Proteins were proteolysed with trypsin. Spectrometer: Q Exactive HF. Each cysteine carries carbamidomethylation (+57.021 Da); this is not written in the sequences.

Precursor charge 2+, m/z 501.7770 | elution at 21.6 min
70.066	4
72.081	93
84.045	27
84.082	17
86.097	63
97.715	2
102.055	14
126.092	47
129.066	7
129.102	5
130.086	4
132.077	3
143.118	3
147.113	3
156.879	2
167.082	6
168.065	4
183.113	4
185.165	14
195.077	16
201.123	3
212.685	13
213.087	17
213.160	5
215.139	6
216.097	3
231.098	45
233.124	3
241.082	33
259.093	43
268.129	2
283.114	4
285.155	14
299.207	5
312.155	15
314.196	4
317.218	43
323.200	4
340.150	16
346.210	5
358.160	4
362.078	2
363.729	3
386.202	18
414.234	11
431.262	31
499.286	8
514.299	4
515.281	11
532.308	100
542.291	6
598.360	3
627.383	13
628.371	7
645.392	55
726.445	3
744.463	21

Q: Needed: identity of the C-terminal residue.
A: K (lysine).

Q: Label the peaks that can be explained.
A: y1 +K at 147.113, y2 +K(ac) at 317.218, y3 +N at 431.262, y4 +T at 532.308, y5 +L at 645.392, y5++ at 323.200, y6 +V at 744.463, b2 +EE at 259.093, b3 +V at 358.160, y1-H2O at 129.102, y1-NH3 at 130.086, y2-H2O at 299.207, y3-NH3 at 414.234, y4-H2O at 514.299, y4-NH3 at 515.281, y5-H2O at 627.383, y5-NH3 at 628.371, y5-H2O++ at 314.196, y6-H2O at 726.445, y6-H2O++ at 363.729, b2-H2O at 241.082, b3-H2O at 340.150, a1 at 102.055, a2 at 231.098, int VL-CO at 185.165, int VL at 213.160, int LT at 215.139, int TN at 216.097, int NK(ac) at 285.155, int TNK(ac) at 386.202, int LTNK(ac) at 499.286, Imm-V at 72.081, Imm-E-H2O at 84.045, Imm-K-NH3 at 84.082, Imm-L/I at 86.097, Imm-K(ac)-NH3 at 126.092, Imm-K(ac) at 143.118

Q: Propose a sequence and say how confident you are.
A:
* EEVLTNK(ac)K 99%

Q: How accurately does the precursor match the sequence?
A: Calculated m/z: 501.7769; error: +0.1 ppm.

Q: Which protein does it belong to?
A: Glutathione S-transferase omega-1 (GSTO1, P78417), residues 154 to 161.

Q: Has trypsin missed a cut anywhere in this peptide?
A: No site was missed.

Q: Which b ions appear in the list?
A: b2 and b3.